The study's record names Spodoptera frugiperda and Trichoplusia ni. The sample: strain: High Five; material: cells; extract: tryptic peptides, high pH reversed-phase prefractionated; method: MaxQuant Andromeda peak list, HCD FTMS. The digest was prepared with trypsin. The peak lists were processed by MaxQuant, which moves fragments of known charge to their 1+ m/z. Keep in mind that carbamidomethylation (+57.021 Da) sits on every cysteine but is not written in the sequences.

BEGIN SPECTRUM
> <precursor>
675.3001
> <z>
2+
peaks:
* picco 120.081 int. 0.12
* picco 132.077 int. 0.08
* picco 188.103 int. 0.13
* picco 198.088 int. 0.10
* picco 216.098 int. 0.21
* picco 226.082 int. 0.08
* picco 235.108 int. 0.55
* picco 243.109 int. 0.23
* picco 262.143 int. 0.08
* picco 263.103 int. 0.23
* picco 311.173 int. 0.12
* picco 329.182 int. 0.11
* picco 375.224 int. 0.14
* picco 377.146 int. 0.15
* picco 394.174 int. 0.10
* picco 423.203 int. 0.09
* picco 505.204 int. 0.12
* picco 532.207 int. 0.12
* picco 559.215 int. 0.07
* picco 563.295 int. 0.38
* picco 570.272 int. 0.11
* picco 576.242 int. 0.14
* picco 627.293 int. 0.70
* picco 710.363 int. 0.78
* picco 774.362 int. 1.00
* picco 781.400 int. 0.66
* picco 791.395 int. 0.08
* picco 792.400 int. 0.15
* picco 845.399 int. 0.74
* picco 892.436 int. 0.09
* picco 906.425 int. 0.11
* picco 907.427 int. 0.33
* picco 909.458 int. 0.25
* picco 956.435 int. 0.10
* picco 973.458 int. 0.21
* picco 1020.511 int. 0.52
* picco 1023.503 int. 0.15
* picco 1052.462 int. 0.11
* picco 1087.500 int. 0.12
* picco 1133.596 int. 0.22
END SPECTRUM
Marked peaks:
y3 +M(ox)TR: 423.203
y4 +F: 570.272
y5 +G: 627.293
y6 +F: 774.362
y7 +A: 845.399
y8 +Q: 973.458
y9 +N: 1087.500
b2 +DF: 263.103
b3 +N: 377.146
b4 +Q: 505.204
b5 +A: 576.242
y5-CH4SO: 563.295
y6-CH4SO: 710.363
y7-CH4SO: 781.400
y8-CH4SO: 909.458
y8-NH3: 956.435
y9-CH4SO: 1023.503
b5-NH3: 559.215
a2: 235.108
internal-NQ: 243.109
imm F: 120.081
Putative peptide: DFNQAFGFM(ox)TR
Assignment confidence: 99%
Formula: C60H84N16O18S
Monoisotopic mass: 1348.5870 Da
Mass error: -1.0 ppm
Backbone bonds with an ion: 7 of 10
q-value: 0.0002
Observed mass: 1348.586 Da
Order taken from the database: D1-F2, M9-R11